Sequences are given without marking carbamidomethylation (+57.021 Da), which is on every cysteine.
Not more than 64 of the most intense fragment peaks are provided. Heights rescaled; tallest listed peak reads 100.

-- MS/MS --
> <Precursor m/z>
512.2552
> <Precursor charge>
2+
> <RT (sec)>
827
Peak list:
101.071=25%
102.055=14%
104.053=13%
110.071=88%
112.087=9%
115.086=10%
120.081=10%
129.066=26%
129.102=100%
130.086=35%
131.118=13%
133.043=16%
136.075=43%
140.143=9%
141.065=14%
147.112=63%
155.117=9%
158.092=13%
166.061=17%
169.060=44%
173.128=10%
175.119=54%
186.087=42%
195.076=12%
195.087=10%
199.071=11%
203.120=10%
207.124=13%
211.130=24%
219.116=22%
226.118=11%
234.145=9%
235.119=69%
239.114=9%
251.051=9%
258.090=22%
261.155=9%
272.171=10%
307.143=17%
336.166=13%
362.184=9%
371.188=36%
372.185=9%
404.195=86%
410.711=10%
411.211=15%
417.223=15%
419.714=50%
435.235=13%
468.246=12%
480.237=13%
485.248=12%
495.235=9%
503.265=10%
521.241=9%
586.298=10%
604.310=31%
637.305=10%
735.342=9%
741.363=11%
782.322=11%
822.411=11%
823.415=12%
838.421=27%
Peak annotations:
ion	m/z
y1+	147.112
y2+	307.143
y3+	404.195
y4+	503.265
y5+	604.310
y6+	741.363
y6++	371.188
y7+	838.421
y7++	419.714
b2+	186.087
b5+	521.241
y1-H2O+	129.102
y1-NH3+	130.086
y5-H2O+	586.298
y6-H2O++	362.184
y7-H2O++	410.711
b2-NH3+	169.060
a2+	158.092
internal-PH-CO	207.124
internal-QP	226.118
internal-PH	235.119
internal-HT	239.114
internal-PC	258.090
internal-PHT	336.166
internal-PHTV	435.235
imm. Q	101.071
imm. H	110.071
imm. C(cam)	133.043
Best hit: GQPHTVPCK (confidence 0.99)
Molecular formula: C43H70N14O13S
Theoretical neutral mass: 1022.4967 Da
Share of listed intensity explained: 63%
Backbone bonds with an ion: 7 of 8
Source protein: Small ribosomal subunit protein uS5 (LOC116291172, A0A6P8HCJ6)
Order not shown by the fragments: G1-Q2

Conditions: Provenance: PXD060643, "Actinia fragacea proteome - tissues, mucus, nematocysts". The sample analysed here came from Actinia fragacea. Sample details: material: nematocysts; extract: SDT buffer protein extract, trypsin digest. Cleaved with trypsin. Note that the instrument was Q Exactive HF.